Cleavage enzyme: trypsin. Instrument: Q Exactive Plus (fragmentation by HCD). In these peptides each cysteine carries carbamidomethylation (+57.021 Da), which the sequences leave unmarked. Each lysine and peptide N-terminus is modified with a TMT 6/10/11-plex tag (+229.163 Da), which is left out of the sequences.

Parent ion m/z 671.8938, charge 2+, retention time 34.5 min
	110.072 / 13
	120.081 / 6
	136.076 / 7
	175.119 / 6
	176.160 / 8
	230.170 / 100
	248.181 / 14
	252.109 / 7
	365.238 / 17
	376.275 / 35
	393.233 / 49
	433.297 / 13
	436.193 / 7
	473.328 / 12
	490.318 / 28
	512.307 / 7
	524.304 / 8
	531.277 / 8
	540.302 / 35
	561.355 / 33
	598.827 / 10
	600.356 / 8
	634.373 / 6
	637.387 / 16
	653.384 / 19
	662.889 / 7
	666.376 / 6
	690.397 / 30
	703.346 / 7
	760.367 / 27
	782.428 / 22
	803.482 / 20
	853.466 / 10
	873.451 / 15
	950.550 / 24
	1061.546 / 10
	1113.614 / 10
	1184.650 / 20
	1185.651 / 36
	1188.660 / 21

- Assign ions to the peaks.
  376.275	y1
433.297	y2
490.318	y3
561.355	y4
690.397	y5
803.482	y6
950.550	y7
393.233	b1
540.302	b2
653.384	b3
782.428	b4
853.466	b5
365.238	a1
512.307	a2
662.889	prec-18(2+)
120.081	imm. F
136.076	imm. Y
230.170	tag ion

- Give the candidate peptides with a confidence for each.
  YFIEAGGK (prob. 99%)

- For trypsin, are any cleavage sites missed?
  Missed cleavages: none.